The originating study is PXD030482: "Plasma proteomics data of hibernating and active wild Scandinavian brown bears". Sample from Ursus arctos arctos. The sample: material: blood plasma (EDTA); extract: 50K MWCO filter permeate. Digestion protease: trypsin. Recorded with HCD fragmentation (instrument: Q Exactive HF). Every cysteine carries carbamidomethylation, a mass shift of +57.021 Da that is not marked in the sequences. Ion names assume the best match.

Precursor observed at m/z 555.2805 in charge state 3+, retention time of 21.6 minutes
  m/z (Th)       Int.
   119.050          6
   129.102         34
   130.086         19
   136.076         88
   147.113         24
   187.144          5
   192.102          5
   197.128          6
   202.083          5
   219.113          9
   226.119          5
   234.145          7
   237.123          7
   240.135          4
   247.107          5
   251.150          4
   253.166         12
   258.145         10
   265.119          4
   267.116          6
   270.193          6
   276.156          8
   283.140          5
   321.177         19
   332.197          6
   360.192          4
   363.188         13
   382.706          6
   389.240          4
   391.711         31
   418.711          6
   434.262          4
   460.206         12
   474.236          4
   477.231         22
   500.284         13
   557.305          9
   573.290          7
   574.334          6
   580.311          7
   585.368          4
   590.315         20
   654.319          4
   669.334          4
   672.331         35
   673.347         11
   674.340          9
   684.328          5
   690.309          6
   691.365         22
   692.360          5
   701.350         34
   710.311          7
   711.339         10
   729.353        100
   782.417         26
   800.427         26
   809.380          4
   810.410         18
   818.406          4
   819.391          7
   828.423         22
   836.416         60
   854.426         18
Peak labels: y1+ +K (147.113), y2+ +E (276.156), y3+ +S (363.188), y4+ +N (477.231), y5+ +L (590.315), y6+ +T(-18.01) (673.347), y7+ +Y (836.416), y7++ (418.711), b2+ +LR (270.193), b4+ +TE (500.284), b5+ +G (557.305), b6+ +D (672.331), b7+ +G (729.353), b8+ +V (828.423), y1-H2O+ (129.102), y1-NH3+ (130.086), y2-H2O+ (258.145), y4-NH3+ (460.206), y5-NH3+ (573.290), y7-H2O+ (818.406), y7-NH3+ (819.391), b2-NH3+ (253.166), b6-H2O+ (654.319), b7-H2O+ (711.339), b8-H2O+ (810.410), a8+ (800.427), internal-T(-18.01)L (197.128), internal-NS (202.083), internal-YT(-18.01)-CO (219.113), internal-YT(-18.01) (247.107), internal-YT(-18.01)L (360.192), internal-YT(-18.01)LN (474.236), immonium Y (136.076)
Best candidate: LRTEGDGVYT(-18.01)LNSEK
Assignment confidence: 70%